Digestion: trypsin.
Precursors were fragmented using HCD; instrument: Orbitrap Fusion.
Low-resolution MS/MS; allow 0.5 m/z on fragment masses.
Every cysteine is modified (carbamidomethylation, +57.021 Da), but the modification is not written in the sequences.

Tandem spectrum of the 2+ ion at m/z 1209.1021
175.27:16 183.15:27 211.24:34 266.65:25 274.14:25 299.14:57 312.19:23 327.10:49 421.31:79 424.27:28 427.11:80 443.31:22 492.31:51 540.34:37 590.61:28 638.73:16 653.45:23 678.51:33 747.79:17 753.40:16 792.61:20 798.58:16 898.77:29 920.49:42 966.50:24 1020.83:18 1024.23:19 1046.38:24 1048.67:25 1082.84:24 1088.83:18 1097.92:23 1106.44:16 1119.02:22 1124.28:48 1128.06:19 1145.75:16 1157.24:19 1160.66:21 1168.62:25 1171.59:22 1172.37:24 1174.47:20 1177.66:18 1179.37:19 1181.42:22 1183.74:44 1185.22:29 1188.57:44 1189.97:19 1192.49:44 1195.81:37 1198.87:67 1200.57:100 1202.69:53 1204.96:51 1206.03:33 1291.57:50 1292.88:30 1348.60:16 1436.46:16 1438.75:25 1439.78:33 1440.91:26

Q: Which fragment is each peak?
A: y1 175.27 | y2 274.14 | y3 421.31 | y4 492.31 | y5 678.51 | y7 920.49 | y8 1048.67 | y10 1291.57 | y11 1438.75 | y18++ 1128.06 | b2 327.10 | b3 424.27 | b6 753.40 | a2 299.14 | prec-H2O++ 1200.57

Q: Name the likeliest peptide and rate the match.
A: YYPITDLLFDQQQNWAFVR (99%)

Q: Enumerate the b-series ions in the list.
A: b2, b3 and b6.